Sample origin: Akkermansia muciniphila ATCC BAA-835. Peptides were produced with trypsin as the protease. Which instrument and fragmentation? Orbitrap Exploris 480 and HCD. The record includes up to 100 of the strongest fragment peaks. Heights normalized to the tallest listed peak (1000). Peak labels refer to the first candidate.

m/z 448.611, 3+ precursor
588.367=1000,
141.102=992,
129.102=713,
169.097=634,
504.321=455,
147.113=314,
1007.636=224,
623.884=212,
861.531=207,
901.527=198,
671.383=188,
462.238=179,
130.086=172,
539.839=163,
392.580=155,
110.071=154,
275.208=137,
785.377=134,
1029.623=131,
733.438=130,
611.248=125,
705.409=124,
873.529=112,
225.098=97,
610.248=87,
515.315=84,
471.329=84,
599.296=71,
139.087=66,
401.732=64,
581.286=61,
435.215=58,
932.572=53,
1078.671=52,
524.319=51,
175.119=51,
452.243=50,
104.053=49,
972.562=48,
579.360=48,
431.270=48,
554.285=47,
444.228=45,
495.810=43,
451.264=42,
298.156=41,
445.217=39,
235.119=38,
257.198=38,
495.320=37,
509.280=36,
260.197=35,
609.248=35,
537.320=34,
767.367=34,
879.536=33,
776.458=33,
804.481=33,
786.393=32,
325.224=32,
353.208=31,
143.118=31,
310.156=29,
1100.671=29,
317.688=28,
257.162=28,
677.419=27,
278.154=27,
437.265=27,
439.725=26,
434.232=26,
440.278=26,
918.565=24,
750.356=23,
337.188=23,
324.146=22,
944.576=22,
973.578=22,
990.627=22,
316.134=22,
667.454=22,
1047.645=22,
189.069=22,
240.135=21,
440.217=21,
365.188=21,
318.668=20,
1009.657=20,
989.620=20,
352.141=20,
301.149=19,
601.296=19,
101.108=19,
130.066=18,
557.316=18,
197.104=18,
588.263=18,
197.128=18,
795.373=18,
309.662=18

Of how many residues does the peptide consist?
Peptide length = 13 residues.

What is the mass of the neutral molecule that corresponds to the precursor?
1342.811 Da, which is the difference m/z − 1.00728 multiplied by 3.

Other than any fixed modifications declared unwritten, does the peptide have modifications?
No, none.

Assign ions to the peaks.
imm(K) = 101.108 | y1-H2O = 129.102 | y1-NH3 = 130.086 | a2 = 141.102 | y1 = 147.113 | b2 = 169.097 | internal PV = 197.128 | internal APA = 240.135 | y2-H2O = 257.198 | y2 = 275.208 | internal PVK = 325.224 | b4 = 337.188 | y11³⁺ = 392.580 | y4 = 471.329 | y9-H2O²⁺ = 495.320 | y9-NH3²⁺ = 495.810 | y9²⁺ = 504.321 | internal PAPSR = 509.280 | y10²⁺ = 539.839 | y11-H2O²⁺ = 579.360 | y11²⁺ = 588.367 | y12²⁺ = 623.884 | y6 = 667.454 | y9-H2O = 989.620 | y9-H2O+i = 990.627 | y9 = 1007.636 | y10 = 1078.671

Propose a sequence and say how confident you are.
{"PAPAPSRPVPVKK": "99%"}